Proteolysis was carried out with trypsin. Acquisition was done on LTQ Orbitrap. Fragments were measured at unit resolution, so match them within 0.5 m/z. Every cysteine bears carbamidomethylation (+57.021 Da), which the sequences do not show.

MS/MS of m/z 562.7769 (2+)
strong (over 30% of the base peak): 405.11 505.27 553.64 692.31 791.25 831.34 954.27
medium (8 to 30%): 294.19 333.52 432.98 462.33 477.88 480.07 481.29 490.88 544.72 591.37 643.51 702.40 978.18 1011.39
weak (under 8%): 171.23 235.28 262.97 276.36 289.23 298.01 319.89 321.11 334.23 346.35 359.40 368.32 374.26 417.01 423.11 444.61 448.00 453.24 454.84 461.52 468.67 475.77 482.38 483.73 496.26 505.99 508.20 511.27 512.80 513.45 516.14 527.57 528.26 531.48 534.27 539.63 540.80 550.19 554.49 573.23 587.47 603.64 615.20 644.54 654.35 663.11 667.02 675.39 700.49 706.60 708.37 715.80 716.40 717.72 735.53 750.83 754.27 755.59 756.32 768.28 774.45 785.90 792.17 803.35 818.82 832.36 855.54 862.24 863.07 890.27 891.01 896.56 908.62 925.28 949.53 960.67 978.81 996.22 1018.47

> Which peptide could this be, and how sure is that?
LGYVTEEADK [99%]

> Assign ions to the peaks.
334.23 b3, 405.11 a4, 432.98 b4, 462.33 y4, 477.88 y8^2, 516.14 b5-H2O, 534.27 b5, 553.64 parent-H2O^2, 573.23 y5-H2O, 591.37 y5, 692.31 y6, 791.25 y7, 954.27 y8, 978.18 b9, 1011.39 y9